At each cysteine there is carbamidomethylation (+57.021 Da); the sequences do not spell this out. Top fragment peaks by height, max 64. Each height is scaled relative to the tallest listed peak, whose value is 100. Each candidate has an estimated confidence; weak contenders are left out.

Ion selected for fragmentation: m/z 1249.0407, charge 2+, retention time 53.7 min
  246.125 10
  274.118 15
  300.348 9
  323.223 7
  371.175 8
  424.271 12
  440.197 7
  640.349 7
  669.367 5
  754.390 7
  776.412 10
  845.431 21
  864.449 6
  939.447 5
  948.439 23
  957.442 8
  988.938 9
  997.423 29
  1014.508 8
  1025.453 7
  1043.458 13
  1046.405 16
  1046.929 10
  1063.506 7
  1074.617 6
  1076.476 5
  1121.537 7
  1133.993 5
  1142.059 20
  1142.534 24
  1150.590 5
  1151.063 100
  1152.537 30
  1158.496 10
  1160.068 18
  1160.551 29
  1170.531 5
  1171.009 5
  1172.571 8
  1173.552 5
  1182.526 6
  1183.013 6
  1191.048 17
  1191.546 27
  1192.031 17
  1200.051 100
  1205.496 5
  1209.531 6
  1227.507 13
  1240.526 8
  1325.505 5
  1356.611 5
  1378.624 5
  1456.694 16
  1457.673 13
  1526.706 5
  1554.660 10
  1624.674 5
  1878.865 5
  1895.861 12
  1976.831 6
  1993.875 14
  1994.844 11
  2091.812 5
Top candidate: SWK[Label:2H(4)]PCLS[Phospho]PK[Label:2H(4)]S[Phospho]DCENSETATK[Label:2H(4)]
Match confidence: 99%
Elemental formula: C96H143[2H]12N27O42P2S2 | Theoretical neutral mass: 2496.0493 Da | Matched intensity: 43% | Bonds covered: 12 of 19 | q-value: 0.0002 | Protein's organism: Homo sapiens | Precursor neutral mass: 2496.067 Da | Order taken from the database: P4-L6, P8-K9, C12-E13, S15-E16, A18-K20
Assignments: [(246.125, "a2"), (274.118, "b2"), (323.223, "y3"), (371.175, "internal-PCL"), (424.271, "y4"), (640.349, "y6"), (754.390, "y7"), (776.412, "b6"), (845.431, "b7-H3PO4"), (997.423, "y17-H3PO4 2+"), (1025.453, "y9-H2O"), (1043.458, "y9"), (1046.405, "y17 2+"), (1063.506, "y18-H3PO4 2+"), (1074.617, "b9-H3PO4"), (1158.496, "y10"), (1172.571, "b9"), (1200.051, "prec-H3PO4 2+"), (1205.496, "y19 2+"), (1227.507, "y11-H3PO4"), (1240.526, "prec-NH3 2+"), (1325.505, "y11"), (1356.611, "b11-H3PO4"), (1456.694, "y13-H3PO4"), (1554.660, "y13"), (1993.875, "y17-H3PO4"), (2091.812, "y17")]

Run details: Species of origin: Homo sapiens. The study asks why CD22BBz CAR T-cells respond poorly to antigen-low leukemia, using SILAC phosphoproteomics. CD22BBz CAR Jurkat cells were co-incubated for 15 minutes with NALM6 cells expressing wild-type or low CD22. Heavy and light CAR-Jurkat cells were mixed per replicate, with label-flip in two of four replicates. Recorded for this sample: strain: Jurkat (CD22BBz CAR clone) co-incubated with NALM6; material: cells; time: 15 min co-incubation; extract: phosphopeptides (TiO2 and Fe-NTA enrichment); fraction: high pH fraction 11. enzyme=trypsin. Instrument: Q Exactive HF-X, HCD.